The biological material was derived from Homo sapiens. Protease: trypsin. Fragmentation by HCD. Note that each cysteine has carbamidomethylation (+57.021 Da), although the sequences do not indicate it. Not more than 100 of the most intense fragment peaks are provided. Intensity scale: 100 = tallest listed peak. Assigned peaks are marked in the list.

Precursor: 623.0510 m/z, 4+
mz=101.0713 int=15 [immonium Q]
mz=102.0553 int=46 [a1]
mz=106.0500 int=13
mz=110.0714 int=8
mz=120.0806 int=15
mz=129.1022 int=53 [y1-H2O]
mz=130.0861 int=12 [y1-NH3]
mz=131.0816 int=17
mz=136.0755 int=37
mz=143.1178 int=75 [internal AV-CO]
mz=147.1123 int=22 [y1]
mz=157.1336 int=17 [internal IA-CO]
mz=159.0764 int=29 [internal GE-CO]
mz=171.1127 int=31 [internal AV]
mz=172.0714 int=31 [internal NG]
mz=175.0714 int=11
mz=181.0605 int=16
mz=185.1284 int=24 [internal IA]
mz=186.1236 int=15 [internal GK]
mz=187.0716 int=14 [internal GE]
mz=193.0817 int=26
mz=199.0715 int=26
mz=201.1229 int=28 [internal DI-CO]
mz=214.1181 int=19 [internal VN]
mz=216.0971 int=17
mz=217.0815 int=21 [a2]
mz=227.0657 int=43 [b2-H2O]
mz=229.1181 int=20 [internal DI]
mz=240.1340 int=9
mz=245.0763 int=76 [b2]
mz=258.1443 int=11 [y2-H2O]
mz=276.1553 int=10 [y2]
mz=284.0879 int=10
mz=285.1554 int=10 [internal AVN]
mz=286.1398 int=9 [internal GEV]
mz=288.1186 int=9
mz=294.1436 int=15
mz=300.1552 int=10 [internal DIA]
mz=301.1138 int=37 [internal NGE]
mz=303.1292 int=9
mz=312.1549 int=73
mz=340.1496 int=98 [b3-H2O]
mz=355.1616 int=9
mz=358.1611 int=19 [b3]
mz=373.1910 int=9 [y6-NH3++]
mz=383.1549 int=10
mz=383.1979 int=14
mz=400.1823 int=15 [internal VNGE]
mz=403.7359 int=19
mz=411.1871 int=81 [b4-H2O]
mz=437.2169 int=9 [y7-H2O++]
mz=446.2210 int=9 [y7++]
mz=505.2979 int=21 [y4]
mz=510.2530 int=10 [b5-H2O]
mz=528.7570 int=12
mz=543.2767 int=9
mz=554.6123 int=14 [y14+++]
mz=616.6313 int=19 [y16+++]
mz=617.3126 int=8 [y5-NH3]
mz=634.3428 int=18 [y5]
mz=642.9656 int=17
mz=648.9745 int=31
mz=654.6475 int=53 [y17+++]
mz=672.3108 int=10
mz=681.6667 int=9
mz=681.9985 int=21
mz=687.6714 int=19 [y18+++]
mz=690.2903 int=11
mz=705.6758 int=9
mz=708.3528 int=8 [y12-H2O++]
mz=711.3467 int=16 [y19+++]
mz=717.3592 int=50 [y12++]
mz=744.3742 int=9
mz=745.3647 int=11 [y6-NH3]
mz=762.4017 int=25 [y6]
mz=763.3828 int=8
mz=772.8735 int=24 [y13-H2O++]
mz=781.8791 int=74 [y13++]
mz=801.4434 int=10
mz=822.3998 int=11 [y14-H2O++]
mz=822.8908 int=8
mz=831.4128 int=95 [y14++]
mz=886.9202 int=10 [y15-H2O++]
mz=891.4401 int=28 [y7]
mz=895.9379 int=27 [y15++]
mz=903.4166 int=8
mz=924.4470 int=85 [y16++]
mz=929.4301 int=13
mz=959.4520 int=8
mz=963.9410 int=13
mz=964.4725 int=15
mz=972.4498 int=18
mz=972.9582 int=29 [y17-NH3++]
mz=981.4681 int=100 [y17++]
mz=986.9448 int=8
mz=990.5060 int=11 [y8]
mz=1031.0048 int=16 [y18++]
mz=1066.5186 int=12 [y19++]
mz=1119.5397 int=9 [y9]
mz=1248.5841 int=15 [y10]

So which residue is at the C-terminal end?
The residue is lysine (K).

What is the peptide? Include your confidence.
EDIAVNGEVEGKEEVEQETKEK [0.99]

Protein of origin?
Neurofilament medium polypeptide (NEFM, P07197), residues 798 to 819.

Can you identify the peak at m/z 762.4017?
For m/z 762.4017, the assignment is y6: the last 6 residues (QETKEK), charge 1+.